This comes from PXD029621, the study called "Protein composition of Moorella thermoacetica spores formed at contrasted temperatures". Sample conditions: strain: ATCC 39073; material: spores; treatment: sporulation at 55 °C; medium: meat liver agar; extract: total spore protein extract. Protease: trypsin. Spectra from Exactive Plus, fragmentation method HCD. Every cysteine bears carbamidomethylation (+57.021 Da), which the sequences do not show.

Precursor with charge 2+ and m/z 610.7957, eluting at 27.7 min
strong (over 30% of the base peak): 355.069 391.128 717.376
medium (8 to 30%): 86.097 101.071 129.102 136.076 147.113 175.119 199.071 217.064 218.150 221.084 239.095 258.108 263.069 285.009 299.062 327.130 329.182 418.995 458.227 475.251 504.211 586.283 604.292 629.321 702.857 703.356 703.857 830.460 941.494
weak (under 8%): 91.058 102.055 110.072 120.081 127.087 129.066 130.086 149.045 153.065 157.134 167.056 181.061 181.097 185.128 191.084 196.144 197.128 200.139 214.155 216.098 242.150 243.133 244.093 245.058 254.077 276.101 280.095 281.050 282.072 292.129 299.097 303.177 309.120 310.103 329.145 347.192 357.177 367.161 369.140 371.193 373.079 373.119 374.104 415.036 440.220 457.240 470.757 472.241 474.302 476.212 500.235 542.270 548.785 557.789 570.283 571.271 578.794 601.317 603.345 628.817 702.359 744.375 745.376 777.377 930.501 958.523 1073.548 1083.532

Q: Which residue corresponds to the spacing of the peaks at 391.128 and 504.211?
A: gap=113.083; residue=leucine or isoleucine (L/I); residue mass=113.084

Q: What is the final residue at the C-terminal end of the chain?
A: Lysine, symbol K.

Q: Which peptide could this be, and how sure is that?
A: M(ox)DQILEQEAK (secure, 99%)

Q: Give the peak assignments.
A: imm. L/I = 86.097; imm. Q = 101.071; imm. E = 102.055; y(1)-H2O = 129.102; y(1)-NH3 = 130.086; y(1) = 147.113; b(2)-CH4SO = 199.071; y(2)-H2O = 200.139; y(2) = 218.150; b(2)-H2O = 245.058; b(2) = 263.069; b(3)-CH4SO = 327.130; int QEA = 329.145; y(3)-H2O = 329.182; y(3) = 347.192; int DQI = 357.177; int LEQ = 371.193; b(3)-H2O = 373.119; b(3)-NH3 = 374.104; b(3) = 391.128; y(4)-H2O = 457.240; y(4)-NH3 = 458.227; y(8)-H2O 2+ = 470.757; y(4) = 475.251; int LEQE = 500.235; b(4) = 504.211; p-CH4SO 2+ = 578.794; y(5)-H2O = 586.283; y(5) = 604.292; y(6) = 717.376; y(7) = 830.460; y(8)-NH3 = 941.494; y(8) = 958.523; y(9) = 1073.548

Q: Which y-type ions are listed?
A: y1, y2, y3, y4, y5, y6, y7, y8 and y9.